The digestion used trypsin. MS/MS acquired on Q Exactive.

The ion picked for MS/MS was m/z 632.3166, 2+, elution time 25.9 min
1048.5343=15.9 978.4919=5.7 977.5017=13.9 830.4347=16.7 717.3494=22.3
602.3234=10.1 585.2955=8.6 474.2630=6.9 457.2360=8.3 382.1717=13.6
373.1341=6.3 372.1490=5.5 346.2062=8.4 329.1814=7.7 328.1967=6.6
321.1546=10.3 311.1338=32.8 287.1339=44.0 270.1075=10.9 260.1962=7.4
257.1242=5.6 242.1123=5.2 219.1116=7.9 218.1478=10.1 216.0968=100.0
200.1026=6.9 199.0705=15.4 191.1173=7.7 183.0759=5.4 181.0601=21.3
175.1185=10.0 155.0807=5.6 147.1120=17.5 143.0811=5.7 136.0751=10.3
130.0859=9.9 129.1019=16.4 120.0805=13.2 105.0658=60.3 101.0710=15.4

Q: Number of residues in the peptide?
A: 11 amino acid residues.

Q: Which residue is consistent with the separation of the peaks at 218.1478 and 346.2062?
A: It works out to 128.0584, which fits glutamine (Q) (residue mass 128.0586).

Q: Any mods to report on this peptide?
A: No, none to report.

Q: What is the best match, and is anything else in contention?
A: SQAFLDQQQAK
Probability correct: 0.99

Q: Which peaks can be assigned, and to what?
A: b2 at 216.0968 | b3 at 287.1339 | y6 at 717.3494 | y1 at 147.1120 | y7 at 830.4347 | y1-H2O at 129.1019 | y9 at 1048.5343 | b2-NH3 at 199.0705 | immonium Q at 101.0710 | y8 at 977.5017 | immonium F at 120.0805 | b3-NH3 at 270.1075 | y2 at 218.1478 | y5 at 602.3234 | y1-NH3 at 130.0859 | y5-NH3 at 585.2955 | y3 at 346.2062 | y4-NH3 at 457.2360 | internal AF at 219.1116 | internal AF-CO at 191.1173 | y3-NH3 at 329.1814 | internal QA at 200.1026 | y4 at 474.2630 | y3-H2O at 328.1967 | internal QQ at 257.1242 | internal DQQ at 372.1490

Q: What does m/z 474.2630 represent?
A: Assignment for m/z 474.2630: y4, i.e. the last 4 residues (QQAK), charge 1+.

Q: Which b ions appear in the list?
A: b2 and b3.

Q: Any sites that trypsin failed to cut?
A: Count: 0.

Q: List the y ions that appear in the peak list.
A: y1, y2, y3, y4, y5, y6, y7, y8 and y9.